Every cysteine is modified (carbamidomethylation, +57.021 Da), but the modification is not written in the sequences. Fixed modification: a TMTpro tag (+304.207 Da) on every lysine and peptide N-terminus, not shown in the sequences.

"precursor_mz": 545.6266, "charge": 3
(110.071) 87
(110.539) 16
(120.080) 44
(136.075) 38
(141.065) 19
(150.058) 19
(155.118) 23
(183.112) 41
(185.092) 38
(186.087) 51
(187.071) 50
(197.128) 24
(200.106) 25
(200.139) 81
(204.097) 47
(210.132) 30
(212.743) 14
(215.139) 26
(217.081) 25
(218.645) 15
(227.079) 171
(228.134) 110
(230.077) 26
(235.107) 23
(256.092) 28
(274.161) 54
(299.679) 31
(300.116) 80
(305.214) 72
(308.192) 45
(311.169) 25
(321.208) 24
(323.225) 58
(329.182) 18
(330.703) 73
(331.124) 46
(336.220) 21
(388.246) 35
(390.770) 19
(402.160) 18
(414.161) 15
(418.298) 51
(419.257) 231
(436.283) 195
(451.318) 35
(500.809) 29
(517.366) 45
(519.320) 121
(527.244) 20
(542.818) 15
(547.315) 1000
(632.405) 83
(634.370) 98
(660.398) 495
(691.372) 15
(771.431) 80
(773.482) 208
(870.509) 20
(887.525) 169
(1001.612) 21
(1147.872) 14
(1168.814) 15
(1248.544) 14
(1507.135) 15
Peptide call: NQILNLTTDNAN (0.99)
Calculated monoisotopic mass: 1633.8596 Da
Precursor mass error: -1.0 ppm
Share of listed intensity explained: 62%
Cleavages seen: 6 of 11
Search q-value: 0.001
Protein: Keratin, type I cytoskeletal 10 (KRT10, P13645)
Organism: Homo sapiens
Neutral mass: 1633.858 Da
Specificity: one end was not made by the enzyme
Stretches of unproven order: L6-N10, A11-N12
Fragment assignments: 186.09 y2-H2O, 187.07 y2-NH3, 197.13 int(LT-H2O), 200.14 int(LN-CO), 204.10 y2, 215.14 int(LT), 217.08 int(TD), 228.13 int(LN), 230.08 int(DN), 305.21 whole tag, 311.17 int(NLT-H2O), 329.18 int(NLT), 331.12 int(TDN), 402.16 int(TDNA), 419.26 b1, 519.32 a2, 547.32 b2, 632.41 a3, 660.40 b3, 773.48 b4, 887.53 b5

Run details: The sample was taken from Rattus norvegicus. Photo-proximity labeling with antibody-conjugated flavin photocatalysts was used in live primary rat neurons to biotinylate and recover proteins near the GluA1 subunit of AMPA receptors. Enriched proteins were quantified by TMT multiplexed proteomics to find interactors, leading to a calcium sensor involved in homeostatic plasticity. The sample: material: primary neurons. Proteins were digested with trypsin. Mass spectrometer used: Orbitrap Exploris 480. Fragments with a clear isotope pattern were recalculated as singly charged ions.